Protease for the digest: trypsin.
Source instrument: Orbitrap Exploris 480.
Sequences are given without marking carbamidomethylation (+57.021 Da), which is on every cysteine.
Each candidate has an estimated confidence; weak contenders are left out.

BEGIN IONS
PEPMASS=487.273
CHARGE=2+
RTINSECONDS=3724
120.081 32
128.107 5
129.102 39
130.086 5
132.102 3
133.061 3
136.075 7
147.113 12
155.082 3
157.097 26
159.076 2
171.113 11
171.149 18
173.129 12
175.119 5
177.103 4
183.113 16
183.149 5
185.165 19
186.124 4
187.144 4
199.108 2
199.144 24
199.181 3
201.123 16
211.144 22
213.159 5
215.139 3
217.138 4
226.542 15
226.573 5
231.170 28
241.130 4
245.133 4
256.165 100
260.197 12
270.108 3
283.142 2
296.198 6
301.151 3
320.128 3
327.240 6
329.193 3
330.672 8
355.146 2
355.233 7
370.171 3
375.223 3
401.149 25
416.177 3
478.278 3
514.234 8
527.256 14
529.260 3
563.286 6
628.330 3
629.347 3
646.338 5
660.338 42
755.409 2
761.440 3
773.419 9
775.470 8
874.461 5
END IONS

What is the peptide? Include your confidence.
  VTLPGMDIK (prob. 0.99)

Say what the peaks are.
y1-18 129.102
y1-17 130.086
y1 147.113
a2 173.129
b2-18 183.113
b2 201.123
y2 260.197
b3-18 296.198
y6^2 330.672
y3 375.223
int. PGMD 401.149
int. PGMDI 514.234
y5 563.286
y6 660.338
y7-18 755.409
y7 773.419
y8 874.461

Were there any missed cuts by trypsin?
It has none.

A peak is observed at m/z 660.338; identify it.
The annotation at m/z 660.338 is y6, which stands for the last 6 residues (PGMDIK), charge 1+.